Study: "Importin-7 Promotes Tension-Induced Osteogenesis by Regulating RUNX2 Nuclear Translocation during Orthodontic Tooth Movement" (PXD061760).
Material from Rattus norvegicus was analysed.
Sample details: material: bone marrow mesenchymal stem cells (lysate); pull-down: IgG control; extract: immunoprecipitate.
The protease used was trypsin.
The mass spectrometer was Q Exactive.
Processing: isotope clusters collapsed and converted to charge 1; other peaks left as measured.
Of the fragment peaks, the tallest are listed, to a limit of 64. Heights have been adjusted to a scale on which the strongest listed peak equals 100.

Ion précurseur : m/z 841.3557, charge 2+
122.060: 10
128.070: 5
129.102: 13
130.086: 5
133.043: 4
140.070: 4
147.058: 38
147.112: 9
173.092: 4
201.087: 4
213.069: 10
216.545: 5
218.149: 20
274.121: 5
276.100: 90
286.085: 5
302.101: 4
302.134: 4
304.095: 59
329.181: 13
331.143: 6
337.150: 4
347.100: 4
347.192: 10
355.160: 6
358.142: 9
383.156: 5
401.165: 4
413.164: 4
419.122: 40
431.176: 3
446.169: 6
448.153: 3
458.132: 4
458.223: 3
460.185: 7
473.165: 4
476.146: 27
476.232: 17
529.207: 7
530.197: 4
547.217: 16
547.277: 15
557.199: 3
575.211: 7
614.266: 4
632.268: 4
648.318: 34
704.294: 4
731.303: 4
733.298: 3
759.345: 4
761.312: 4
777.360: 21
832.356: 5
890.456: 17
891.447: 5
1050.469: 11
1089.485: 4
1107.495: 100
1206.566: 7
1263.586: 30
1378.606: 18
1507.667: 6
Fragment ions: 147.112: y1, 218.149: y2, 347.192: y3, 476.232: y4, 547.277: y5, 648.318: y6, 777.360: y7, 1050.469: y9, 1107.495: y10, 1206.566: y11, 1263.586: y12, 1378.606: y13, 1507.667: y14, 304.095: b2, 419.122: b3, 476.146: b4, 575.211: b5, 129.102: y1-H2O, 130.086: y1-NH3, 329.181: y3-H2O, 458.223: y4-H2O, 759.345: y7-H2O, 1089.485: y10-H2O, 286.085: b2-H2O, 458.132: b4-H2O, 557.199: b5-H2O, 147.058: a1, 276.100: a2, 547.217: a5, 832.356: parent-H2O(2+), 173.092: int(TA), 201.087: int(AE), 274.121: int(C(cam)L), 302.134: int(ETA), 331.143: int(GC(cam)L), 401.165: int(EDGV), 431.176: int(ETAE), 460.185: int(GC(cam)LE), 133.043: immonium C(cam)
Best hit: (carb)-MEDGVGC(cam)LETAEEAK (prob. 0.55); else another sequence or form (prob. 0.45)